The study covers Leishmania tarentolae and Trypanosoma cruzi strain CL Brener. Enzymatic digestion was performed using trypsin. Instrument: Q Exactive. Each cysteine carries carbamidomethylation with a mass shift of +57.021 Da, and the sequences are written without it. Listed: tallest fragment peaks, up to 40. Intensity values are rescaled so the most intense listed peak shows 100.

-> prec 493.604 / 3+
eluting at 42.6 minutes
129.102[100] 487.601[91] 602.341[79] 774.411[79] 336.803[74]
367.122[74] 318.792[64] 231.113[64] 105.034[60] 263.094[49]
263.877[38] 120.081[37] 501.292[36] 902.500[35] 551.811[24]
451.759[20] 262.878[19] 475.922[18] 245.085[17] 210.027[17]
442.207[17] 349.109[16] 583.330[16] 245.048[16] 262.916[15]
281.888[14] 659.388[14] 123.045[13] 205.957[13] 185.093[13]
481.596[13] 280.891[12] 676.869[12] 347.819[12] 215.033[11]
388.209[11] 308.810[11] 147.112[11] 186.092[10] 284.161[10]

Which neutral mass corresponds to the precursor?
Neutral mass: 1477.790 Da; formula: (m/z − 1.00728) × 3.

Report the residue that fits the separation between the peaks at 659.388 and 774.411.
Taking the difference yields 115.023, in agreement with aspartate (D), residue mass 115.027.

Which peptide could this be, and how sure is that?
{"QFTTVKDENRLK": 0.99}

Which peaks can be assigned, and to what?
120.081: immonium F; 129.102: y1-H2O; 147.112: y1; 451.759: y7++; 487.601: precursor-H2O+++; 501.292: y8++; 551.811: y9++; 602.341: y10++; 659.388: y5; 774.411: y6; 902.500: y7

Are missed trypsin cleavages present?
2, namely after K6 and R10.